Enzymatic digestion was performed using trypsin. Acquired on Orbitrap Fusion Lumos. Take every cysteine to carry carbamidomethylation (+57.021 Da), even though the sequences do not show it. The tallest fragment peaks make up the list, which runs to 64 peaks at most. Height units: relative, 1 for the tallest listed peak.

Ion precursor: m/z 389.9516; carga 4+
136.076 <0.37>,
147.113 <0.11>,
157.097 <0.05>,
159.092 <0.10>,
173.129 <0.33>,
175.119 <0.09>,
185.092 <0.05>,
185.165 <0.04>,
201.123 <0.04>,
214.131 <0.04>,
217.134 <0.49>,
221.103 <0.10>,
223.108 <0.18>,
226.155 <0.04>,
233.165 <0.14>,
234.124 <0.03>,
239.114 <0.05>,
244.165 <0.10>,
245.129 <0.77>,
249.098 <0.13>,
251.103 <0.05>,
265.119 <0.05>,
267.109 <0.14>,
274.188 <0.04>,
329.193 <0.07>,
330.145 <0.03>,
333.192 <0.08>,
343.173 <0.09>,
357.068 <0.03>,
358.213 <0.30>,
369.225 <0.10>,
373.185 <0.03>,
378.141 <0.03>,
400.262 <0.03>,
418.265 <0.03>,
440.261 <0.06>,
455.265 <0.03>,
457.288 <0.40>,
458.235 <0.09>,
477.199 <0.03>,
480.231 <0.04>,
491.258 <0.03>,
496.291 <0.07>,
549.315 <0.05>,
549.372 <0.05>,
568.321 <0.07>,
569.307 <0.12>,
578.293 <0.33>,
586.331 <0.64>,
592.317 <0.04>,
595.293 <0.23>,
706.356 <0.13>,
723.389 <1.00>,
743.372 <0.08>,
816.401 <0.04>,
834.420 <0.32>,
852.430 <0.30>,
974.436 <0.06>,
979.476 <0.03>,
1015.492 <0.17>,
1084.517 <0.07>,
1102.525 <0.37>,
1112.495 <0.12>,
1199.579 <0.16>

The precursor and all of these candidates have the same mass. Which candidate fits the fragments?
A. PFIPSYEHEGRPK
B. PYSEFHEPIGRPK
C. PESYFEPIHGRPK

Answer: A, PFIPSYEHEGRPK. For the b and y ions, the match counts are 13 for A, 5 for B and 5 for C.

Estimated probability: 99%
Annotation: immonium Y at 136.076, y1 at 147.113, internal-PS-CO at 157.097, internal-PS at 185.092, internal-GR at 214.131, a2 at 217.134, internal-SY-CO at 223.108, y2-H2O at 226.155, internal-EH-CO at 239.114, y2 at 244.165, b2 at 245.129, internal-EH-H2O at 249.098, internal-SY at 251.103, internal-EH at 267.109, internal-EGR at 343.173, b3 at 358.213, y3 at 400.262, y4-NH3 at 440.261, b4 at 455.265, y4 at 457.288, internal-PSYE at 477.199, internal-HEGR at 480.231, y5-H2O at 568.321, y5-NH3 at 569.307, y5 at 586.331, y6-NH3 at 706.356, y6 at 723.389, y7 at 852.430, y8 at 1015.492, y9-H2O at 1084.517, y9 at 1102.525, y10 at 1199.579